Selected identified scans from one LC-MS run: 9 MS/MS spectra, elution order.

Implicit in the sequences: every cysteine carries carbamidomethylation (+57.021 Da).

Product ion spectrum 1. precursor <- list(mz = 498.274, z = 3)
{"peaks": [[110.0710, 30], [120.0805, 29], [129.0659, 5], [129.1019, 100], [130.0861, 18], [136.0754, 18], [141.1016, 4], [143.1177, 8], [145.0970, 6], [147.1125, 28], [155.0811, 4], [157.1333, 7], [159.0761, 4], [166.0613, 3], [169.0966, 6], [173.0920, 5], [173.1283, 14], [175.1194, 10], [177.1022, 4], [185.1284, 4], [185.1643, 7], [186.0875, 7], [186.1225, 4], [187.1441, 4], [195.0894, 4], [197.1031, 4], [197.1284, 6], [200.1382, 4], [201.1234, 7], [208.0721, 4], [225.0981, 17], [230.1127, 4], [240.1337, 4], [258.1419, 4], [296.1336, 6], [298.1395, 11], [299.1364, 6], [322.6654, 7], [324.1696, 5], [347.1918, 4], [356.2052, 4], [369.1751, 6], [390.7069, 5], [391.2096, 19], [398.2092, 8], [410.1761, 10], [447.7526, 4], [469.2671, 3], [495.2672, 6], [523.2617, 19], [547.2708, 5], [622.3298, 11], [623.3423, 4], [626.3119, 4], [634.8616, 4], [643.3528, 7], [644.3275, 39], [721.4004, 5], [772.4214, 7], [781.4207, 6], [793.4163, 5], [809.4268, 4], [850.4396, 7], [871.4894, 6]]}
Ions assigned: 147.1125 -> y1, 347.1918 -> y3, 547.2708 -> y5, 644.3275 -> y6, 322.6654 -> y6 2+, 772.4214 -> y7, 871.4894 -> y8, 634.8616 -> y12 2+, 469.2671 -> y13 3+, 225.0981 -> b2, 296.1336 -> b3, 410.1761 -> b4, 523.2617 -> b5, 622.3298 -> b6, 721.4004 -> b7, 129.1019 -> y1-H2O, 130.0861 -> y1-NH3, 258.1419 -> y2-H2O, 626.3119 -> y6-H2O, 197.1031 -> a2, 495.2672 -> a5, 298.1395 -> internal PAE, 369.1751 -> internal PAEA, 110.0710 -> immonium H
Sequences that fit:
* SHANIVVKPAEAEK - high
PTMs: none
Stretches of unproven order: A10-E11, A12-E13

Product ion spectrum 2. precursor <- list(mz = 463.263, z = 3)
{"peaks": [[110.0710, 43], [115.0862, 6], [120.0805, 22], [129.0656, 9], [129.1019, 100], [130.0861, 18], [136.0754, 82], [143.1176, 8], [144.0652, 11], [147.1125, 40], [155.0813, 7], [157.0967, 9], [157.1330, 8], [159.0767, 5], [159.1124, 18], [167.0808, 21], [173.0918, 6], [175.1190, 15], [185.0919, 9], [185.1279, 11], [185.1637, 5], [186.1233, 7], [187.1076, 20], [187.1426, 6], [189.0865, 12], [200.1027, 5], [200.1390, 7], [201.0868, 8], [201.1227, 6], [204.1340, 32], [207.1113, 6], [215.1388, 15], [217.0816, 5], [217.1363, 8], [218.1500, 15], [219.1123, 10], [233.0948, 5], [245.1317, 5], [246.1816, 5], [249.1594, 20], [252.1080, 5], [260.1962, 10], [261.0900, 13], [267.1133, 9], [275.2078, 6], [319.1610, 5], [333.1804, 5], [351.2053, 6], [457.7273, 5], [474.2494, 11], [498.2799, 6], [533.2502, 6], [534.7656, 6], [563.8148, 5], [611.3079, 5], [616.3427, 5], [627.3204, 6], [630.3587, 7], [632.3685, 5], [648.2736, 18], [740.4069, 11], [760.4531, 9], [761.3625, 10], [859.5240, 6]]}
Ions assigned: 147.1125 -> y1, 275.2078 -> y2, 760.4531 -> y6, 859.5240 -> y7, 616.3427 -> y11 2+, 157.0967 -> b2, 130.0861 -> y1-NH3, 187.1076 -> y3-NH3 2+, 129.1019 -> a2, 200.1390 -> a3, 200.1027 -> internal GAA
Sequences that fit:
* VGAATEVELKDKK - fairly high
PTMs: none
Stretches of unproven order: V1-G2, A3-E6, E8-D11

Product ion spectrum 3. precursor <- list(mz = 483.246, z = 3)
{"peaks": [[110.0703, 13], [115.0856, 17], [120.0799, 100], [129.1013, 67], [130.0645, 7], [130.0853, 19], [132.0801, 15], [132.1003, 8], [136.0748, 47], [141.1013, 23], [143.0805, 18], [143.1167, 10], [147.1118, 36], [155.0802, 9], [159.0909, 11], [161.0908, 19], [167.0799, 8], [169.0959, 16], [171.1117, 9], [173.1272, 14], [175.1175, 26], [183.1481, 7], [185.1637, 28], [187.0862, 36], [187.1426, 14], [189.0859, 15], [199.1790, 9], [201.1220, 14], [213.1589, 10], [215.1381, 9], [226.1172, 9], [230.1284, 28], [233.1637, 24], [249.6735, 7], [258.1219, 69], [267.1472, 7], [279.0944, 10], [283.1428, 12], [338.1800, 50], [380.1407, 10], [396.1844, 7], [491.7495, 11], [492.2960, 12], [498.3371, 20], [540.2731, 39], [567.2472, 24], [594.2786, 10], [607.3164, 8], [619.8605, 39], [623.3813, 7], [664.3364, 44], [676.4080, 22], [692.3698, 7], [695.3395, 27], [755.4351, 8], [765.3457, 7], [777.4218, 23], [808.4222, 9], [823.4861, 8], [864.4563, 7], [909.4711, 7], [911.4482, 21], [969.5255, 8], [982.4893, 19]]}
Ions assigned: 175.1175 -> y1, 338.1800 -> y2, 567.2472 -> y5, 695.3395 -> y6, 808.4222 -> y7, 909.4711 -> y8, 594.2786 -> y10 2+, 233.1637 -> a2, 380.1407 -> internal YDT, 120.0799 -> immonium F, 136.0748 -> immonium Y
Sequences that fit:
* LFYDTIKGGDYR - high
PTMs: none
Stretches of unproven order: L1-F2, Y3-D4, G8-D10

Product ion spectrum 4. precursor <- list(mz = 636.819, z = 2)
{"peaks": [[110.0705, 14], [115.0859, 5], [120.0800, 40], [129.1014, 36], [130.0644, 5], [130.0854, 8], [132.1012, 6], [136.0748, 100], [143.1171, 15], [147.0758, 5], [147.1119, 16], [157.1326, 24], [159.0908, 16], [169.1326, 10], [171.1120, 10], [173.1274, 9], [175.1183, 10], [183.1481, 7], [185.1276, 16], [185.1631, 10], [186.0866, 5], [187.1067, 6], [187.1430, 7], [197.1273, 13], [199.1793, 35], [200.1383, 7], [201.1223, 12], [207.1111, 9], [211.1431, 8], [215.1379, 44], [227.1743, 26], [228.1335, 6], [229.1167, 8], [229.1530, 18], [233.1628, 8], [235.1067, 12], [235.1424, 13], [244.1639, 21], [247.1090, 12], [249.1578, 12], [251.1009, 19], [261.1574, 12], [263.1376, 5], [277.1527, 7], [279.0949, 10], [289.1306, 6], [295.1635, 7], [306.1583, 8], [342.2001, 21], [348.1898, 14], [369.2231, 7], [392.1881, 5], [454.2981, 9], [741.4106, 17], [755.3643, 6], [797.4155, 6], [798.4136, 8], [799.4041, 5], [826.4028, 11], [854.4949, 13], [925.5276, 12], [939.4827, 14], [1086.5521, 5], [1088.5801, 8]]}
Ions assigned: 175.1183 -> y1, 369.2231 -> y3, 755.3643 -> y6, 826.4028 -> y7, 939.4827 -> y8, 1086.5521 -> y9, 306.1583 -> a2, 120.0800 -> immonium F, 159.0908 -> immonium W
Sequences that fit:
* WFLAQEEPPR - fairly high
PTMs: none
Stretches of unproven order: Q5-E7

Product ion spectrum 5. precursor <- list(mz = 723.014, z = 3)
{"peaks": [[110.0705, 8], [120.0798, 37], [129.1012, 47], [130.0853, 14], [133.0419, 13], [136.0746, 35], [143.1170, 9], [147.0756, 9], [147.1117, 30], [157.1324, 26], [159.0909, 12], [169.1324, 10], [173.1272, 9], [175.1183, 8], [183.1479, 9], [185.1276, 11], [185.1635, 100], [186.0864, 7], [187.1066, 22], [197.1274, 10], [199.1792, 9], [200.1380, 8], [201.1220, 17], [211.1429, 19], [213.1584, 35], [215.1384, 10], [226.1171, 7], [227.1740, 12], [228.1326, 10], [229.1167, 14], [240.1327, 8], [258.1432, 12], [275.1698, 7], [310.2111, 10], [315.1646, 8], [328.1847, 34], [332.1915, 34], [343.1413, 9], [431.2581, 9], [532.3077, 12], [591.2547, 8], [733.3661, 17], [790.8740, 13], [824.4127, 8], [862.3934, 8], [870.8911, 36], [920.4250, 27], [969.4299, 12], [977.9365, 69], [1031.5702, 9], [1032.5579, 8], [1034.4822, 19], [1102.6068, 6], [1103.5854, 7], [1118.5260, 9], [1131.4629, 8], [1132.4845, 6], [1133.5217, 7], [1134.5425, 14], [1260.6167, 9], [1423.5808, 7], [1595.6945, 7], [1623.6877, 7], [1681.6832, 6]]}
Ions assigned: 147.1117 -> y1, 275.1698 -> y2, 332.1915 -> y3, 431.2581 -> y4, 532.3077 -> y5, 824.4127 -> y7, 733.3661 -> y13 2+, 790.8740 -> y14 2+, 870.8911 -> y15 2+, 920.4250 -> y16 2+, 977.9365 -> y17 2+, 1034.4822 -> y18 2+, 213.1584 -> b2, 328.1847 -> b3, 129.1012 -> y1-H2O, 130.0853 -> y1-NH3, 258.1432 -> y2-NH3, 315.1646 -> y3-NH3, 1134.5425 -> y10-H2O, 969.4299 -> y17-NH3 2+, 185.1635 -> a2, 157.1324 -> internal AL-CO, 173.1272 -> internal TV-CO, 185.1276 -> internal AL, 186.0864 -> internal GQ, 201.1220 -> internal TV, 229.1167 -> internal LD, 133.0419 -> immonium C(cam), 136.0746 -> immonium Y
Sequences that fit:
* VLDVCDALERGDYETVGQK - high
PTMs: only the fixed ones
Stretches of unproven order: A7-D12, Y13-E14

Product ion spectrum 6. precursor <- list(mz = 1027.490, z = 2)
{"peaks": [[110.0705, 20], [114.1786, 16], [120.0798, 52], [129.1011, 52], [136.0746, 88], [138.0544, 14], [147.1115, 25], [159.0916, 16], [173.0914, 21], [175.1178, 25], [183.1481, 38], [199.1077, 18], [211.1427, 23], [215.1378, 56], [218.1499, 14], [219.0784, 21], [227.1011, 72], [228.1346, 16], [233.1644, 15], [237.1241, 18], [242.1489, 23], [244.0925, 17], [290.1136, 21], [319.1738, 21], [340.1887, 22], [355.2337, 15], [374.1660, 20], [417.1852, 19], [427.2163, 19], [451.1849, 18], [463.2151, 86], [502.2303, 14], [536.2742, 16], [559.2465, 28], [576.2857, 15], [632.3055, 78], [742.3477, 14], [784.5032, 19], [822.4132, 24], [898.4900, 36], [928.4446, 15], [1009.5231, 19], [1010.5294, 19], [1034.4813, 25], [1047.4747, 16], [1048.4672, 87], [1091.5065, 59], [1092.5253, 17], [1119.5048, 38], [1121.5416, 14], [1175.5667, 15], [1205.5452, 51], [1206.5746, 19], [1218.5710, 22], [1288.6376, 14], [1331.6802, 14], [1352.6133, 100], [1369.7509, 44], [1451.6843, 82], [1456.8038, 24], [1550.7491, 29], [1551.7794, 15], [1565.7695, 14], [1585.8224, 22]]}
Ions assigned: 147.1115 -> y1, 632.3055 -> y5, 1048.4672 -> y9, 1119.5048 -> y10, 1218.5710 -> y11, 1565.7695 -> y14, 219.0784 -> b2, 290.1136 -> b3, 129.1011 -> y1-H2O, 120.0798 -> immonium F
Sequences that fit:
* AM[+15.9949]AAGASFIVAPGFDPEVCK - fairly high
PTMs: oxidation on M2
Stretches of unproven order: A1-M2, A4-A6, S7-I9, P12-D15, P16-C19

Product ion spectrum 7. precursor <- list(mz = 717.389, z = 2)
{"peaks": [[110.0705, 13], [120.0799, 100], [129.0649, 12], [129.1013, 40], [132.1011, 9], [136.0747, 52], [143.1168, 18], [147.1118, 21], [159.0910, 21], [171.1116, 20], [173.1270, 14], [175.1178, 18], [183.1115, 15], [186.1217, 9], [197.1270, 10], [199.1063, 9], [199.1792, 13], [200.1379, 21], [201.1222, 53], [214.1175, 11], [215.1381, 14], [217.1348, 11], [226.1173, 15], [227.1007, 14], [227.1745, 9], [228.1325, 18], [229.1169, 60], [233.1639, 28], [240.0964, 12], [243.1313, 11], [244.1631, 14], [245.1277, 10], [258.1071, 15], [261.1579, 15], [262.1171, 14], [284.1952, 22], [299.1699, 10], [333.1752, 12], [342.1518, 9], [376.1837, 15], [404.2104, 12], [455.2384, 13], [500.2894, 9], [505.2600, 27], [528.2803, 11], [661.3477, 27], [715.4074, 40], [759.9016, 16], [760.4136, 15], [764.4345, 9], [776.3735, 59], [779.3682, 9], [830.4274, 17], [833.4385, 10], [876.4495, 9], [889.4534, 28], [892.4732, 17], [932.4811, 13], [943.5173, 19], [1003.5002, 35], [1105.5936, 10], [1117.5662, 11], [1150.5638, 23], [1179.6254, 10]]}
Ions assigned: 147.1118 -> y1, 333.1752 -> y3, 404.2104 -> y4, 505.2600 -> y5, 661.3477 -> y7, 776.3735 -> y8, 889.4534 -> y9, 1003.5002 -> y10, 1150.5638 -> y11, 171.1116 -> b2, 284.1952 -> b3, 830.4274 -> b8, 129.1013 -> y1-H2O, 528.2803 -> b5-NH3, 143.1168 -> a2, 240.0964 -> internal AGE-H2O, 258.1071 -> internal AGE, 120.0799 -> immonium F
Sequences that fit:
* LGLFNIDGVTAGEK - high
PTMs: none
Stretches of unproven order: L1-G2, G12-E13

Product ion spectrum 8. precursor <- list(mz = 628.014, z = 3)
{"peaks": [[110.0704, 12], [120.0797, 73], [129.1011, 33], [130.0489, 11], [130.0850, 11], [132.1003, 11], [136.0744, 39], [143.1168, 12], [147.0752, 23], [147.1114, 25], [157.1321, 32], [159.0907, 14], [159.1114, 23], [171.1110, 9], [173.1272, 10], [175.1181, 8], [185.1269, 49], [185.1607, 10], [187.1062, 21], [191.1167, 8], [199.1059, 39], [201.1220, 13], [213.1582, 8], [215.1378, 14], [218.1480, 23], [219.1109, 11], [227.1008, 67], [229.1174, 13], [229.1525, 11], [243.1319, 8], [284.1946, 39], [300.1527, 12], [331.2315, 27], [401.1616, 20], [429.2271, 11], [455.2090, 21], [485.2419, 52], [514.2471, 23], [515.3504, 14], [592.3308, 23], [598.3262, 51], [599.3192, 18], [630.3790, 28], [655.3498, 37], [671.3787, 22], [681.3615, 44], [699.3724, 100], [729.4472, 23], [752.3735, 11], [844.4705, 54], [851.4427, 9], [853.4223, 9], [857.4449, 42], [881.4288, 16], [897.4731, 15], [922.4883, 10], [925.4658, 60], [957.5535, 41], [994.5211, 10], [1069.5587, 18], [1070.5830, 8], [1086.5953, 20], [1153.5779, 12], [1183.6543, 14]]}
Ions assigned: 147.1114 -> y1, 218.1480 -> y2, 331.2315 -> y3, 515.3504 -> y5, 630.3790 -> y6, 729.4472 -> y7, 844.4705 -> y8, 957.5535 -> y9, 1086.5953 -> y10, 1183.6543 -> y11, 592.3308 -> y11 2+, 485.2419 -> b4, 598.3262 -> b5, 699.3724 -> b6, 925.4658 -> b8, 1153.5779 -> b10, 129.1011 -> y1-H2O, 130.0850 -> y1-NH3, 201.1220 -> y2-NH3, 681.3615 -> b6-H2O, 671.3787 -> a6, 897.4731 -> a8, 157.1321 -> internal AI-CO, 171.1110 -> internal TP-CO, 185.1269 -> internal AI, 199.1059 -> internal TP, 215.1378 -> internal LT, 227.1008 -> internal PE, 229.1174 -> internal DL, 243.1319 -> internal EI, 300.1527 -> internal DAI, 401.1616 -> internal DVDA, 455.2090 -> internal PEID
Sequences that fit:
* NRVDLTPEIDVDAILAK - high
PTMs: none
Stretches of unproven order: N1-D4, A13-I14

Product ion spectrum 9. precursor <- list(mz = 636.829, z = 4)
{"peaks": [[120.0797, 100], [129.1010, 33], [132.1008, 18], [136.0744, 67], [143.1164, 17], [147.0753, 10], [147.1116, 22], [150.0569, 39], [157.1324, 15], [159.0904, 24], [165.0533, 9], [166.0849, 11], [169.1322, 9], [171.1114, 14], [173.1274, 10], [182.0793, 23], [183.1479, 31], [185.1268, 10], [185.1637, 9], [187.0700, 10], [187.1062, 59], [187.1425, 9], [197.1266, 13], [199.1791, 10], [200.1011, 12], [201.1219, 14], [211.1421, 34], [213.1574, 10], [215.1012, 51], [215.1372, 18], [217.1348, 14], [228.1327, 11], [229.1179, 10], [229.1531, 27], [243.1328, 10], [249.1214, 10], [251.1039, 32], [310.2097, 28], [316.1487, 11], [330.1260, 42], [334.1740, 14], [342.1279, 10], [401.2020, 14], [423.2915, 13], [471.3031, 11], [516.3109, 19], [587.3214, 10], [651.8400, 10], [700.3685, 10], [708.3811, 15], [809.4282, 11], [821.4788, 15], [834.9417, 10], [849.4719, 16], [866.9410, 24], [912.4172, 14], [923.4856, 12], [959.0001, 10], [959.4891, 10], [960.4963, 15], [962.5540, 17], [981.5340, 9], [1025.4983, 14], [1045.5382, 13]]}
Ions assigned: 471.3031 -> y4, 1045.5382 -> y10, 587.3214 -> y11 2+, 651.8400 -> y12 2+, 708.3811 -> y13 2+, 809.4282 -> y15 2+, 866.9410 -> y16 2+, 923.4856 -> y17 2+, 959.0001 -> y18 2+, 215.1012 -> b2, 330.1260 -> b3, 981.5340 -> y10-CH4SO, 834.9417 -> y16-CH4SO 2+, 187.1062 -> a2, 200.1011 -> internal GAA, 401.2020 -> internal AIDT
Sequences that fit:
* VDDVQAAIDTTIEKGAAM[+15.9949]IDKAPR - fairly high
PTMs: oxidation on M18
Stretches of unproven order: V1-D2, V4-A6, G15-D20, K21-R24

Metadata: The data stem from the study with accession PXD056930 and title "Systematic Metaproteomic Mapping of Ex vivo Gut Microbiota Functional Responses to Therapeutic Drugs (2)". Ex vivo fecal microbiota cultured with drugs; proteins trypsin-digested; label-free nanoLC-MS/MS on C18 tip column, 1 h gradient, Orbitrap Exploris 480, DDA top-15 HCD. Sample conditions: organism: human gut metagenome; material: feces (ex vivo cultured gut microbiota). Proteolysis was carried out with trypsin. Fragmentation: HCD; instrument: Orbitrap Exploris 480.